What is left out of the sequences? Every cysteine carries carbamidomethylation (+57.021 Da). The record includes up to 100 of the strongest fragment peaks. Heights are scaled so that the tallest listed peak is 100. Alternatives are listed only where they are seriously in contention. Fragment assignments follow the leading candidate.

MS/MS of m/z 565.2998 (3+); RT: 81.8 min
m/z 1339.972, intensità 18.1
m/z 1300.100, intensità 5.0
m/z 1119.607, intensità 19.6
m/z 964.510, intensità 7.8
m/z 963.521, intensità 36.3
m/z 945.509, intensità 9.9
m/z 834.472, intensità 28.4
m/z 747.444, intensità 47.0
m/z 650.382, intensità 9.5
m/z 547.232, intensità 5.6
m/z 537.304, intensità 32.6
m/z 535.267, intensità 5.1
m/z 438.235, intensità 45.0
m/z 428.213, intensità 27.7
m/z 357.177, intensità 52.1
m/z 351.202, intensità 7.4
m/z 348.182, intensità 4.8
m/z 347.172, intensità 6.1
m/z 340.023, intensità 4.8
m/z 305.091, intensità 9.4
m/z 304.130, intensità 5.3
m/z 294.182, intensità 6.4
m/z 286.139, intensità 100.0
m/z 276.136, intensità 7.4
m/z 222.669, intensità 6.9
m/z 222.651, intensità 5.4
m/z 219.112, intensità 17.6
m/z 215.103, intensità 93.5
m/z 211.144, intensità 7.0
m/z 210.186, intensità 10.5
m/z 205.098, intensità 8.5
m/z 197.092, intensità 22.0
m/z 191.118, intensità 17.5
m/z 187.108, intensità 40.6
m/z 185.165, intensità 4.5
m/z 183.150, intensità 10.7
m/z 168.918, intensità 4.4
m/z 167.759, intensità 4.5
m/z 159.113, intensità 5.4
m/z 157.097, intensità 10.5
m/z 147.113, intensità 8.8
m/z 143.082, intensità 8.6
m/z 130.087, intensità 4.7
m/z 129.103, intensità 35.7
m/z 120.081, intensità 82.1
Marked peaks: {"b_3+": 286.14, "b_2+": 215.10, "Imm-F": 120.08, "b_4+": 357.18, "y_7+": 747.44, "y_4+": 438.24, "a_2+": 187.11, "y_9+": 963.52, "y_1-H2O+": 129.10, "y_5+": 537.30, "y_8+": 834.47, "b_5+": 428.21, "b_2-H2O+": 197.09, "y_11+": 1119.61, "internal-AF": 219.11, "internal-AF-CO": 191.12, "internal-PI-CO": 183.15, "internal-GV": 157.10, "y_9-H2O+": 945.51, "y_6+": 650.38, "y_1+": 147.11, "internal-AA": 143.08, "internal-FG": 205.10, "internal-AFG": 276.14, "y_3+": 351.20, "internal-PI": 211.14, "y_2+": 294.18, "internal-AAFG": 347.17, "y_1-NH3+": 130.09}
Proposed peptide: [Formyl]-SVAAAFGVESPIVSGFK (highly likely)
Monoisotopic mass: 1692.8723 Da | Matched intensity: 88% | Bonds covered: 14 of 16 | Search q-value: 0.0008 | Species: Sordaria macrospora | Order not fixed by the main ion series: S1-V2, G7-V8

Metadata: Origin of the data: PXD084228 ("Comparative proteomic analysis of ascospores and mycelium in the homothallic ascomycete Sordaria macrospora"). Sample from Sordaria macrospora. Experimental condition: genotype: wild type; medium: SWG medium. Digestion: trypsin. MS instrument: Q Exactive HF | fragmentation: HCD.